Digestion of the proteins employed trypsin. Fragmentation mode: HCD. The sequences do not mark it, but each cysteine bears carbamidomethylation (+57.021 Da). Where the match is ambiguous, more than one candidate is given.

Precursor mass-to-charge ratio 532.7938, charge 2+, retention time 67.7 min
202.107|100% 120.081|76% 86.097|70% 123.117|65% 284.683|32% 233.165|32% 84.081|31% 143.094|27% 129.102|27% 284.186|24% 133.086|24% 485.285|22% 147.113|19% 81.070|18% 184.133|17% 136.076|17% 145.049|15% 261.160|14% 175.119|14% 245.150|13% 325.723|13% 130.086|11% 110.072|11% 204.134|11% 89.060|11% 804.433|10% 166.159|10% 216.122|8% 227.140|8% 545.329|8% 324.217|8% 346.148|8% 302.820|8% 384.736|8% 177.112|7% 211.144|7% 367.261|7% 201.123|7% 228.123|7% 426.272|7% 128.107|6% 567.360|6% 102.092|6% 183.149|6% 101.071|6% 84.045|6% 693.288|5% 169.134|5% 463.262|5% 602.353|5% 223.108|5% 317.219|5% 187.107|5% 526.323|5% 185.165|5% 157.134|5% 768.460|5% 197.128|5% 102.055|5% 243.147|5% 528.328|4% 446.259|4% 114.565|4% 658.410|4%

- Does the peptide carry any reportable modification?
  The answer is no.

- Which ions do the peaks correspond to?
  147.11: y1 +K, 204.13: y2 +G, 446.26: y4 +LE, 545.33: y5 +V, 602.35: y6 +G, 804.43: y8 +AM, 261.16: b2 +FL, 129.10: y1-H2O, 130.09: y1-NH3, 187.11: y2-NH3, 243.15: b2-H2O, 233.17: a2, 84.05: E-H2O immonium, 84.08: K-NH3 immonium, 86.10: L/I immonium, 102.06: E immonium, 120.08: F immonium

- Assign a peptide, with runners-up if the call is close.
  FLAMGVLEGK (confidence 0.98)

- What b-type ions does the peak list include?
  b2.

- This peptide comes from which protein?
  Ubiquitin carboxyl-terminal hydrolase 25 (Usp25, P57080), residues 303 to 312.

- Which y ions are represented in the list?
  y1, y2, y4, y5, y6 and y8.

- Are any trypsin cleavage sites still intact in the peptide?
  None were missed.